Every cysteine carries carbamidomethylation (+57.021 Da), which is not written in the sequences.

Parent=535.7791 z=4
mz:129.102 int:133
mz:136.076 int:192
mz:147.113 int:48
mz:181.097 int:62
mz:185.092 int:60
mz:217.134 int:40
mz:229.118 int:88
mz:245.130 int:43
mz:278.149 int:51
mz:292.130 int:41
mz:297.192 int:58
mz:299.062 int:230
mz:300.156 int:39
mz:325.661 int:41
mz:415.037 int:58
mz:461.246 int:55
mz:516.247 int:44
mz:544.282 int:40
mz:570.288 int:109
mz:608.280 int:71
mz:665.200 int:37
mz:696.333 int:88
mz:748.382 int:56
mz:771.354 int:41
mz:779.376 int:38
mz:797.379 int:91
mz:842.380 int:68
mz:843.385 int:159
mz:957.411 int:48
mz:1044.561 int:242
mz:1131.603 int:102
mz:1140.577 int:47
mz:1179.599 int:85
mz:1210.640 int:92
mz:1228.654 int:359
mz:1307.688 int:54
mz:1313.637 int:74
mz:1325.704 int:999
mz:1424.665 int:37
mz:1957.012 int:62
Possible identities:
#1 FPSSPPTTPPSPAKTDEQKK, probability 90%
Mods: none
Calculated monoisotopic mass: 2139.0848 Da
Error: +1.2 ppm
Cleavages seen: 8 of 19
From protein: Merozoite surface protein 1 (MSP1, Q8I0U8)
Location: 1473-1492
Species: Plasmodium falciparum
Precursor neutral mass: 2139.087 Da
Matched peaks:
mz:129.102 int:133 = y1-H2O
mz:136.076 int:192 = unassigned
mz:147.113 int:48 = y1
mz:181.097 int:62 = unassigned
mz:185.092 int:60 = int. PS
mz:217.134 int:40 = a2
mz:229.118 int:88 = unassigned
mz:245.130 int:43 = b2
mz:278.149 int:51 = unassigned
mz:292.130 int:41 = unassigned
mz:297.192 int:58 = int. PAK
mz:299.062 int:230 = unassigned
mz:300.156 int:39 = unassigned
mz:325.661 int:41 = unassigned
mz:415.037 int:58 = unassigned
mz:461.246 int:55 = unassigned
mz:516.247 int:44 = b5
mz:544.282 int:40 = unassigned
mz:570.288 int:109 = unassigned
mz:608.280 int:71 = unassigned
mz:665.200 int:37 = unassigned
mz:696.333 int:88 = b7-H2O
mz:748.382 int:56 = y6
mz:771.354 int:41 = unassigned
mz:779.376 int:38 = unassigned
mz:797.379 int:91 = b8-H2O
mz:842.380 int:68 = unassigned
mz:843.385 int:159 = unassigned
mz:957.411 int:48 = unassigned
mz:1044.561 int:242 = y9
mz:1131.603 int:102 = y10
mz:1140.577 int:47 = unassigned
mz:1179.599 int:85 = unassigned
mz:1210.640 int:92 = y11-H2O
mz:1228.654 int:359 = y11
mz:1307.688 int:54 = y12-H2O
mz:1313.637 int:74 = unassigned
mz:1325.704 int:999 = y12
mz:1424.665 int:37 = unassigned
mz:1957.012 int:62 = unassigned
Apparently also in the isolation window: IDAYM[Oxidation]AQSR (2+, m/z 535.75): b2 229.12, b3 300.16, y4 461.25, y5 608.28, y7 842.38, y8 957.41

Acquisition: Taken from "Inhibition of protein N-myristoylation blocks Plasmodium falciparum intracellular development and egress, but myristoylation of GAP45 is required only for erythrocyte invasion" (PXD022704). The analysed material came from Plasmodium falciparum 3D7. Recorded for this sample: strain: 3D7; material: schizont-stage parasites (saponin-lysed infected erythrocytes); treatment: vehicle (DMSO); time: 11 hours labelling, 34 to 45 hours post-invasion; medium: RPMI 1640 with Albumax II; extract: YnMyr-labelled proteins, neutravidin enriched. Peptides were produced with trypsin as the protease. What were the spectra measured on? Q Exactive.